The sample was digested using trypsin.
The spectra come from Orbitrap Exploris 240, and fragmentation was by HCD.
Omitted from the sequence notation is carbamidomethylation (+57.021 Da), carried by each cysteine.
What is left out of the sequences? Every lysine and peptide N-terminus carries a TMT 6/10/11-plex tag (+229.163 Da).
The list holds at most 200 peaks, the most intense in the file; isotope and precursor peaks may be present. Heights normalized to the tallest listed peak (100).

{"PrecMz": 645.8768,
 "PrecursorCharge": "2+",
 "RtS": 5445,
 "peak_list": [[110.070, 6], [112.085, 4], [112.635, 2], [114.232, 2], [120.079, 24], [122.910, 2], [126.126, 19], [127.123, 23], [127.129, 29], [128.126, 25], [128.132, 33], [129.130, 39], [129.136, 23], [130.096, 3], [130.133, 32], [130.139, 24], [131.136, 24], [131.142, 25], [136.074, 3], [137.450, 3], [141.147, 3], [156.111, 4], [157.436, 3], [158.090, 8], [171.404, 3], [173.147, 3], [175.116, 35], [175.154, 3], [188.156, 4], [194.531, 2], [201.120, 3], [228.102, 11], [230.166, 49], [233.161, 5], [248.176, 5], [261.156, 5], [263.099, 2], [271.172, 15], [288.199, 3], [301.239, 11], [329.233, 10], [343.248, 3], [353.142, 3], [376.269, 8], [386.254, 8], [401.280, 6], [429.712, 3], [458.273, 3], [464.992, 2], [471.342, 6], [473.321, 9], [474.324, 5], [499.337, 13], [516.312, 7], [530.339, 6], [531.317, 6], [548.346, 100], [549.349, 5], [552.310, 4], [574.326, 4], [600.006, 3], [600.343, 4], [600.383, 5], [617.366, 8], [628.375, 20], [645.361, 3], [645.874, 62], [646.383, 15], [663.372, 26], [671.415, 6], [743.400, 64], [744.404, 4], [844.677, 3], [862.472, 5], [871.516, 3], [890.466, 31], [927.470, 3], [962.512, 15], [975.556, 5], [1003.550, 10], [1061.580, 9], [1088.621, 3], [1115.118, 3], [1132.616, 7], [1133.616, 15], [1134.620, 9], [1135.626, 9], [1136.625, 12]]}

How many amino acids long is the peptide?
9 amino acid residues.

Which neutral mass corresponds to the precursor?
Subtract 1.00728 from the m/z and multiply the result by 2: 1289.739 Da.

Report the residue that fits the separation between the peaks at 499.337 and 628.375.
The separation is 129.038, consistent with glutamate (E) at residue mass 129.043.

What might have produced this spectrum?
VGLEN(deam)FLLR, probability 99%

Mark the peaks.
112.085 = Imm-R-NH3 | 120.079 = Imm-F | 126.126 = reporter | 127.123 = reporter | 127.129 = reporter | 128.126 = reporter | 128.132 = reporter | 129.130 = reporter | 129.136 = reporter | 130.133 = reporter | 130.139 = reporter | 131.136 = reporter | 131.142 = reporter | 158.090 = y1-NH3 | 175.116 = y1 | 230.166 = cleaved tag | 233.161 = int(FL-CO) | 261.156 = int(FL) | 263.099 = int(N(deam)F) | 271.172 = y2-NH3 | 288.199 = y2 | 301.239 = a1 | 329.233 = b1 | 386.254 = b2 | 401.280 = y3 | 471.342 = a3 | 499.337 = b3 | 530.339 = y4-H2O | 531.317 = y4-NH3 | 548.346 = y4 | 549.349 = y4 iso1 | 600.383 = a4 | 628.375 = b4 | 645.874 = parent++ | 663.372 = y5 | 743.400 = b5 | 744.404 = b5 iso1 | 862.472 = a6 | 890.466 = b6 | 962.512 = y8 | 975.556 = a7 | 1003.550 = b7

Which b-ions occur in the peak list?
b1, b2, b3, b4, b5, b6 and b7.